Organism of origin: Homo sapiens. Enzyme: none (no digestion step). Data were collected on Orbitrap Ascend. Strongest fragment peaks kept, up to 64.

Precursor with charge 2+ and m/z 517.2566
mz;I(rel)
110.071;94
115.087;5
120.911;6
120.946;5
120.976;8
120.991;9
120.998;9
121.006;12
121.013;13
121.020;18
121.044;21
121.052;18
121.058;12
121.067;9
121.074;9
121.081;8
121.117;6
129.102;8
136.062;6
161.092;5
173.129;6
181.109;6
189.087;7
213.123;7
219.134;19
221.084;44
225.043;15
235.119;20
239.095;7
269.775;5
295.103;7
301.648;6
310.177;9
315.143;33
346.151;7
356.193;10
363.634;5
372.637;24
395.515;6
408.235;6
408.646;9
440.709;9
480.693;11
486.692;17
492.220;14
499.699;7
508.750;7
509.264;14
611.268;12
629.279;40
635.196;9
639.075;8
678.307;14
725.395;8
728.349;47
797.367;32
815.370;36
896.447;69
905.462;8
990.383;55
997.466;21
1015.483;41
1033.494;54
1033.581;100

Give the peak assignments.
219.134  y2
896.447  y8
235.119  b2
492.220  b4
629.279  b5
315.143  b5++
728.349  b6
346.151  b3-H2O
611.268  b5-H2O
797.367  b7-H2O
110.071  H immonium

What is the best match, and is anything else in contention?
HPEQHVSTV - 99%

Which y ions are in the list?
y2 and y8.

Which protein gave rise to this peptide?
Probable helicase senataxin (SETX, Q7Z333), residues 1045 to 1053.

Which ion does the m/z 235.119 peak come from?
The peak at m/z 235.119 is b2: the first 2 residues (HP), charge 1+.